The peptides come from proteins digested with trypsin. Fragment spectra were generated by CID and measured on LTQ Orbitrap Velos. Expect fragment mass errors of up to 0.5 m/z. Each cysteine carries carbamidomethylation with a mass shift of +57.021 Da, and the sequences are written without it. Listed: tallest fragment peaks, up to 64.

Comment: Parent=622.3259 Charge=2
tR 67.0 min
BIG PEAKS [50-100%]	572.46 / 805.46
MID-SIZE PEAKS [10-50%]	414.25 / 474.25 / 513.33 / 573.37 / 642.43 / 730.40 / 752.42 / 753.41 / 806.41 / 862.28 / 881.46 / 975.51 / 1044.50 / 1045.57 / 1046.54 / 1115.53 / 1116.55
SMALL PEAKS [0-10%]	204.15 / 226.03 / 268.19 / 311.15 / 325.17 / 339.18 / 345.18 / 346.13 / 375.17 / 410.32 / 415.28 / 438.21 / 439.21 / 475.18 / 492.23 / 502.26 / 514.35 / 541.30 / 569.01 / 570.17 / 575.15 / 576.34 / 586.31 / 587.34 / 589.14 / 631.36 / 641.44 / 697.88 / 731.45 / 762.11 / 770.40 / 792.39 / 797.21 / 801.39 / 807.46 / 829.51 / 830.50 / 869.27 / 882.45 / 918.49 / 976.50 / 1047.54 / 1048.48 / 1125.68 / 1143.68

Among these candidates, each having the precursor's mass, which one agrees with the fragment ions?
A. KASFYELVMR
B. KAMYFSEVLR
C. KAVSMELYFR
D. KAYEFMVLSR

D. Matched b and y ions stand at 2 for A, 3 for B, 2 for C and 9 for D.

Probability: 90%
Assignments: {"345.18": "b3-H2O", "375.17": "y3", "474.25": "y4 or b4-H2O", "492.23": "b4", "587.34": "y5-H2O", "752.42": "y6", "753.41": "y6 isotope", "770.40": "b6", "869.27": "b7", "881.46": "y7", "882.45": "y7 isotope", "1044.50": "y8", "1045.57": "y8 isotope", "1115.53": "y9", "1116.55": "y9 isotope"}